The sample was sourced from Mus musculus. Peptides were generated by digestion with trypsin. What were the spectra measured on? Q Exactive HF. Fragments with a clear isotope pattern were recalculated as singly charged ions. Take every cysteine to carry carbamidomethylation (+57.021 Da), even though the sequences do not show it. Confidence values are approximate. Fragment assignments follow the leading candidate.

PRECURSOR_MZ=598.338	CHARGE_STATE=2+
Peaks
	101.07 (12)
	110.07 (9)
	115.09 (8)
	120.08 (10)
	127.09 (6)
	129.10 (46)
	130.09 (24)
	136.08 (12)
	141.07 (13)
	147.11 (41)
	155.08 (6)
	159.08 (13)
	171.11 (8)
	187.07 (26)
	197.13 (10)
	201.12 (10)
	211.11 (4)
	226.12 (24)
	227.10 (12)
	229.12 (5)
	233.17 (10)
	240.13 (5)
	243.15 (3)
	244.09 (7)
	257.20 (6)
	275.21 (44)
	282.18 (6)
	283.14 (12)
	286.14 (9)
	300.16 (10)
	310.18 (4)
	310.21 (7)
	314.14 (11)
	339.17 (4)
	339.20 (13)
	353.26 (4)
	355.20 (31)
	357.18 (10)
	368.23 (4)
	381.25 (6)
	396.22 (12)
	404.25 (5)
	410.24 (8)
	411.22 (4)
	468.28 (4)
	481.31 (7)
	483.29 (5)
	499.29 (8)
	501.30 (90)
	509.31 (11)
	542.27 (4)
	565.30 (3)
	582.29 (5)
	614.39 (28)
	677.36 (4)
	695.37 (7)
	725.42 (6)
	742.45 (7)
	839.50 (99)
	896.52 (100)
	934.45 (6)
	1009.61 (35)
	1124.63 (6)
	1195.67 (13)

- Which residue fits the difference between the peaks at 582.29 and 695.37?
  Observed 113.08, residue mass 113.08, matched to leucine or isoleucine (L/I).

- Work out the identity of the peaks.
  y1 at 147.11 | y2 at 275.21 | y3 at 404.25 | y4 at 501.30 | y5 at 614.39 | y6 at 742.45 | y7 at 839.50 | y8 at 896.52 | y9 at 1009.61 | y10 at 1124.63 | b2 at 187.07 | b3 at 300.16 | b4 at 357.18 | b6 at 582.29 | b7 at 695.37 | y1-H2O at 129.10 | y1-NH3 at 130.09 | y2-H2O at 257.20 | y4-H2O at 483.29 | y6-NH3 at 725.42 | b4-H2O at 339.17 | b7-H2O at 677.36 | a2 at 159.08 | p at 1195.67 | GP-CO internal at 127.09 | GP internal at 155.08 | LG internal at 171.11 | DL-CO internal at 201.12 | PQ internal at 226.12 | PE internal at 227.10 | DL internal at 229.12 | GPQ internal at 283.14 | DLG internal at 286.14 | PQL internal at 339.20 | PEK internal at 355.20 | LGPQ internal at 396.22 | LPEK internal at 468.28 | PQLPE internal at 565.30 | Imm-Q at 101.07

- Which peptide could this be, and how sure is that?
  ADLGPQLPEKK, probability 99%

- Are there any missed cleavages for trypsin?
  Missed cleavages: 1; C-terminal to K10.

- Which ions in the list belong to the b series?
  b2, b3, b4, b6 and b7.